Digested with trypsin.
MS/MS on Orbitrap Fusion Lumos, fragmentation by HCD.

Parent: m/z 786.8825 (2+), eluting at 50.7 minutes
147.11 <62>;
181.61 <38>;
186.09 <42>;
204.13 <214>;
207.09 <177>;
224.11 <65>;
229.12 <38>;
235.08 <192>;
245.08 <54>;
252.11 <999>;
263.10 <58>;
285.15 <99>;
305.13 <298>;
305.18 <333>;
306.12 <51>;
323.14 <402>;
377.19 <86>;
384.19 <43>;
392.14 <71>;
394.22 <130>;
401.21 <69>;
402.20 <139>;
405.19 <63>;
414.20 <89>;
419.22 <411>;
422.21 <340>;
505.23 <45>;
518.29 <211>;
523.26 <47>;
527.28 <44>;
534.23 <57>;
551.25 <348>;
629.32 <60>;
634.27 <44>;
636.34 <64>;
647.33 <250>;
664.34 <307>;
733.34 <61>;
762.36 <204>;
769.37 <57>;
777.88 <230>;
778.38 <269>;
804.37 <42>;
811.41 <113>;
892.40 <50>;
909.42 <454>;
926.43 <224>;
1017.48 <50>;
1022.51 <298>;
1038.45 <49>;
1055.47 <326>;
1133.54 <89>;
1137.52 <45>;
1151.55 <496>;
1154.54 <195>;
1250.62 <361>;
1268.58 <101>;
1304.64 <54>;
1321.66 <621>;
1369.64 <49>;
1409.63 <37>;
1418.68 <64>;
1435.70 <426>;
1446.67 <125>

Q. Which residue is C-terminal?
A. K, that is, lysine.

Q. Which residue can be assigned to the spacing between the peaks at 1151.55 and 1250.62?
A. That is a gap of 99.07, so it matches valine (V) (residue mass 99.07).

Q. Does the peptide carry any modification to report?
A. Modifications to report: none.

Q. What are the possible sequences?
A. {"HNAVEIFDEVNTGK": "almost certain, 99%"}

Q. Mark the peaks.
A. 252.11: b2, 1321.66: y12, 1151.55: y10, 909.42: y8, 1435.70: y13, 419.22: y4, 323.14: b3, 1250.62: y11, 551.25: b5, 422.21: b4, 305.18: y3, 1055.47: b9, 664.34: b6, 305.13: b3-H2O, 1022.51: y9, 778.38: precursor-NH3++, 647.33: y6, 777.88: precursor-H2O++, 926.43: b8, 204.13: y2, 518.29: y5, 762.36: y7, 1154.54: b10, 235.08: b2-NH3, 402.20: y4-NH3, 394.22: a4, 811.41: b7, 1268.58: b11, 285.15: int NAV, 414.20: int NAVE, 1133.54: y10-H2O, 392.14: int FDE, 401.21: y4-H2O, 224.11: a2, 636.34: a6, 1418.68: y13-NH3, 405.19: b4-NH3, 147.11: y1, 629.32: y6-H2O, 263.10: int FD, 534.23: b5-NH3, 1304.64: y12-NH3, 245.08: int DE, 306.12: b3-NH3, 892.40: y8-NH3, 1369.64: b12, 1038.45: b9-NH3, 523.26: a5, 1137.52: b10-NH3, 505.23: int EIFD, 186.09: int NA, 229.12: int VE, 1409.63: b13-NH3

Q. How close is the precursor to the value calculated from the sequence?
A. The m/z calculates to 786.8863, so the error is -4.8 ppm.

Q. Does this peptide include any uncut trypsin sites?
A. Missed sites: 0.

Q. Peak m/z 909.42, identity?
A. m/z 909.42 = y8; the last 8 residues (FDEVNTGK), charge 1+.

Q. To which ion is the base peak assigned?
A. m/z 252.11 represents b2, namely the first 2 residues (HN), charge 1+.